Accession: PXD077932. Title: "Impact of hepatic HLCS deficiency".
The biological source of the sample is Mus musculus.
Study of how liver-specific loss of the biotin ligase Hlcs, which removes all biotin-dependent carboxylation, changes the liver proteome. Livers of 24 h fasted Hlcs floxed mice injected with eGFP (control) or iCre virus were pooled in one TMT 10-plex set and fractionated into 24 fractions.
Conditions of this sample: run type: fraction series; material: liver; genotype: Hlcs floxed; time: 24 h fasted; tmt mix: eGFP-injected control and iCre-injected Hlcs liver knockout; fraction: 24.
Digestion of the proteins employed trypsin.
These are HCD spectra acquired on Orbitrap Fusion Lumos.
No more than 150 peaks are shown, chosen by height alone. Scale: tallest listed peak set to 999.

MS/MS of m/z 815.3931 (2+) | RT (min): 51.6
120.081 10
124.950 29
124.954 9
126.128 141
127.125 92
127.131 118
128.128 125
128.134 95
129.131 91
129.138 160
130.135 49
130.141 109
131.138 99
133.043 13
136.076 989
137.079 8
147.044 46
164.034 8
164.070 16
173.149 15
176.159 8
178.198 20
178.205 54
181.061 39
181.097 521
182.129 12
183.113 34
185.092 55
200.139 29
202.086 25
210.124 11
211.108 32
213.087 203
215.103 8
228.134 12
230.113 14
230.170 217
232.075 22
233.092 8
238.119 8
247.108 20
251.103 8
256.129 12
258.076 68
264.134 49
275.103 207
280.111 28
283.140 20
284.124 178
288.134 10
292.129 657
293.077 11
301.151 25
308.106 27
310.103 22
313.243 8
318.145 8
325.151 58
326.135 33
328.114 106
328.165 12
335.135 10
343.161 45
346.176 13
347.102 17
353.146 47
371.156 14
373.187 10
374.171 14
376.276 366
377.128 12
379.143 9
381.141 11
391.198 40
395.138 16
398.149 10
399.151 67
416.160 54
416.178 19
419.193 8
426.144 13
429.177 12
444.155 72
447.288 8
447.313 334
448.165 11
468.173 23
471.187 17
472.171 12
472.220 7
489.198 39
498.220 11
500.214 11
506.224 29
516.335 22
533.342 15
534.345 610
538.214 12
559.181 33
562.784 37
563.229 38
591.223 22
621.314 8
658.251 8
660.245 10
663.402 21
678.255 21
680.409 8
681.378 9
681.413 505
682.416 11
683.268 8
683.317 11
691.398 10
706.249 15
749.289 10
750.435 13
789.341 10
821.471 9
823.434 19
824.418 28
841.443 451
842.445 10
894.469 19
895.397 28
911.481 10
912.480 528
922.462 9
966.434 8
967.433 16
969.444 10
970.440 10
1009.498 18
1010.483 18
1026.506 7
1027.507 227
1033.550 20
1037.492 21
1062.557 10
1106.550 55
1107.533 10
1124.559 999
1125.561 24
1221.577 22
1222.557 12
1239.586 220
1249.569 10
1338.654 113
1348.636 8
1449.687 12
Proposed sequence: YQVDPDAC[+57.0215]FSAK[+229.1629] (almost certain, 99%)
PTMs: carbamidomethylation on C8 and a TMT 6/10/11-plex tag on K12 | Theoretical neutral mass: 1628.7707 Da | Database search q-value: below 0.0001 | Organism: Mus musculus
Peak assignments:
| m/z | ion |
|---|---|
| 120.08 | imm F |
| 126.13 | tag reporter |
| 127.13 | tag reporter |
| 127.13 | tag reporter |
| 128.13 | tag reporter |
| 128.13 | tag reporter |
| 129.13 | tag reporter |
| 129.14 | tag reporter |
| 130.14 | tag reporter |
| 130.14 | tag reporter |
| 131.14 | tag reporter |
| 133.04 | imm C(cam) |
| 136.08 | imm Y |
| 137.08 | imm Y iso1 |
| 185.09 | internal-DP-CO |
| 200.14 | internal-QV-CO |
| 213.09 | internal-DP |
| 215.10 | internal-VD |
| 228.13 | internal-QV |
| 230.17 | tag ion |
| 232.08 | internal-AC[+57.0215] |
| 264.13 | a2 |
| 275.10 | b2-NH3 |
| 280.11 | internal-C[+57.0215]F-CO |
| 284.12 | internal-PDA |
| 292.13 | b2 |
| 308.11 | internal-C[+57.0215]F |
| 328.11 | internal-DPD |
| 343.16 | internal-QVD |
| 347.10 | internal-DAC[+57.0215] |
| 373.19 | b3-H2O |
| 374.17 | b3-NH3 |
| 376.28 | y1 |
| 377.13 | internal-C[+57.0215]FS-H2O |
| 379.14 | internal-AC[+57.0215]F |
| 391.20 | b3 |
| 395.14 | internal-C[+57.0215]FS |
| 399.15 | internal-DPDA |
| 444.16 | internal-PDAC[+57.0215] |
| 447.31 | y2 |
| 489.20 | b4-NH3 |
| 506.22 | b4 |
| 516.34 | y3-H2O |
| 534.35 | y3 |
| 562.78 | y8(2+) |
| 591.22 | internal-PDAC[+57.0215]F |
| 663.40 | y4-H2O |
| 678.26 | internal-PDAC[+57.0215]FS |
| 681.41 | y4 |
| 682.42 | y4 iso1 |
| 789.34 | b7 |
| 823.43 | y5-H2O |
| 824.42 | y5-NH3 |
| 841.44 | y5 |
| 842.45 | y5 iso1 |
| 894.47 | y6-H2O |
| 912.48 | y6 |
| 1009.50 | y7-H2O |
| 1010.48 | y7-NH3 |
| 1027.51 | y7 |
| 1106.55 | y8-H2O |
| 1107.53 | y8-NH3 |
| 1124.56 | y8 |
| 1125.56 | y8 iso1 |
| 1221.58 | y9-H2O |
| 1222.56 | y9-NH3 |
| 1239.59 | y9 |
| 1338.65 | y10 |
| 1449.69 | y11-NH3 |